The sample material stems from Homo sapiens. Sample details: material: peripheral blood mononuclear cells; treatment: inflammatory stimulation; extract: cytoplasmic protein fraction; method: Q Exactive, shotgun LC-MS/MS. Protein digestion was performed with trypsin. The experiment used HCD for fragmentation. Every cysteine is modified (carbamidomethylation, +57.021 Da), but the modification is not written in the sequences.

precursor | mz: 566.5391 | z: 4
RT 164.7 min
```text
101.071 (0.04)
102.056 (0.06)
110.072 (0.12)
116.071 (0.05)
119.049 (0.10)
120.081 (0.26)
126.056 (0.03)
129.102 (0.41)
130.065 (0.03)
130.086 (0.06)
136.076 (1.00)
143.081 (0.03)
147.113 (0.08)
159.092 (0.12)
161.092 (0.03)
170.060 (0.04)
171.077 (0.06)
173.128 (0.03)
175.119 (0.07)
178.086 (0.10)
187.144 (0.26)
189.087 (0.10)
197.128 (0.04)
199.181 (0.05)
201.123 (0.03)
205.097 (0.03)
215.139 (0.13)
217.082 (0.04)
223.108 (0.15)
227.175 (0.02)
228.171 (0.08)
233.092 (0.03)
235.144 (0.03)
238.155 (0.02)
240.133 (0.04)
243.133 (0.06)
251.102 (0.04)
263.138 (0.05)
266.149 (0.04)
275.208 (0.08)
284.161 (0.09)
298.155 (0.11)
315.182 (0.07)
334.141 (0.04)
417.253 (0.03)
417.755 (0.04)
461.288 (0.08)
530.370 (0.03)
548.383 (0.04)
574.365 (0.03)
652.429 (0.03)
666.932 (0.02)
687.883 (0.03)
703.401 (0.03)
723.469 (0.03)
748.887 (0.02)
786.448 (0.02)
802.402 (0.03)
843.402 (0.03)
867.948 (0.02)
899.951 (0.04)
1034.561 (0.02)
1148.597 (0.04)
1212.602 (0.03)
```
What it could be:
1. YSTLLESEKNTFM(+15.99)EIWKK (99%)
Elemental formula: C103H159N23O32S; Mass error: +1.4 ppm; Explained intensity: 72%; Organism: Homo sapiens
Annotated peaks:
| m/z | ion |
|---|---|
| 147.113 | y1 +K |
| 275.208 | y2 +K |
| 461.288 | y3 +W |
| 574.365 | y4 +I |
| 703.401 | y5 +E |
| 235.144 | y5+++ |
| 1212.602 | y9 |
| 843.402 | y13++ |
| 899.951 | y14++ +L |
| 251.102 | b2 +YS |
| 129.102 | y1-H2O |
| 130.086 | y1-NH3 |
| 786.448 | y6-CH4SO |
| 1034.561 | y8-CH4SO |
| 1148.597 | y9-CH4SO |
| 867.948 | y14-CH4SO++ |
| 233.092 | b2-H2O |
| 334.141 | b3-H2O |
| 223.108 | a2 |
| 161.092 | internal ST-CO |
| 171.077 | internal ST-H2O |
| 187.144 | internal TL-CO |
| 189.087 | internal ST |
| 197.128 | internal TL-H2O |
| 199.181 | internal LL-CO |
| 215.139 | internal TL |
| 217.082 | internal ES |
| 227.175 | internal LL |
| 243.133 | internal LE |
| 315.182 | internal WK |
| 102.056 | immonium E |
| 120.081 | immonium F |
| 136.076 | immonium Y |
| 159.092 | immonium W |